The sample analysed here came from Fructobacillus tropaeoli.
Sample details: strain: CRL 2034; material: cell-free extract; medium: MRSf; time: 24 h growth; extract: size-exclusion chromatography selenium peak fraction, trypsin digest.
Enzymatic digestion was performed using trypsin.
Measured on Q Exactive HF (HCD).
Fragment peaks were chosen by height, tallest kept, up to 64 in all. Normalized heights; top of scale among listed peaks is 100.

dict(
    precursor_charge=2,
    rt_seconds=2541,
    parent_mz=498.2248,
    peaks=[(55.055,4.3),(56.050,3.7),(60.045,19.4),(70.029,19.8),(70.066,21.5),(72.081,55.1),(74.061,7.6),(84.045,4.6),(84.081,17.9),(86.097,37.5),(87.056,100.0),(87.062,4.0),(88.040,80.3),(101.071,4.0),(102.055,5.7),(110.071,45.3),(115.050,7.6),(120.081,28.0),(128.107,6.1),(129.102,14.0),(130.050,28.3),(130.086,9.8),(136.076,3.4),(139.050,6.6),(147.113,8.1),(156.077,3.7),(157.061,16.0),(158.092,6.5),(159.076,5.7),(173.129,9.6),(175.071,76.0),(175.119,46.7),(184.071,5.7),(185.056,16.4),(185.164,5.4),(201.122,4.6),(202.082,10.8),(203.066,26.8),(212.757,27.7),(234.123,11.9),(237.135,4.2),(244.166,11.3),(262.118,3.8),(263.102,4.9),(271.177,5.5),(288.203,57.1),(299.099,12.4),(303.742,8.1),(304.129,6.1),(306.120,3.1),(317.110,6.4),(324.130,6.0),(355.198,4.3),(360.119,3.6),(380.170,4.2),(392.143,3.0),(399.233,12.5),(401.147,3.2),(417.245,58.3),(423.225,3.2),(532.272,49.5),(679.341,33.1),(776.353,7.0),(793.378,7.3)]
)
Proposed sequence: DSNFDEIR 99%
Modifications: none
Calculated monoisotopic mass: 994.4356 Da
Explained intensity: 65%
Bond coverage: 6 of 7
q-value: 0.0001
From protein: Periplasmic component (PhnD) (R53137_KAKDMLNK_00803, A0ABM9MUD6)
Protein positions: 303-310
Species: Fructobacillus tropaeoli
Observed mass: 994.435 Da
Order taken from the database: D1-S2
Peak identities:
- Imm-N, 87.056
- a1, 88.040
- a2, 175.071
- y3, 417.245
- y2, 288.203
- y4, 532.272
- y1, 175.119
- Imm-L/I, 86.097
- y5, 679.341
- Imm-F, 120.081
- b2, 203.066
- Imm-S, 60.045
- b2-H2O, 185.056
- y3-H2O, 399.233
- b3-H2O, 299.099
- internal-NF-CO, 234.123
- internal-SN, 202.082
- y6, 793.378
- y6-NH3, 776.353
- y1-NH3, 158.092
- b3, 317.110
- Imm-E, 102.055
- internal-SN-H2O, 184.071
- y2-NH3, 271.177
- internal-FD, 263.102
- Imm-E-H2O, 84.045
- internal-NF, 262.118
- internal-FDE, 392.143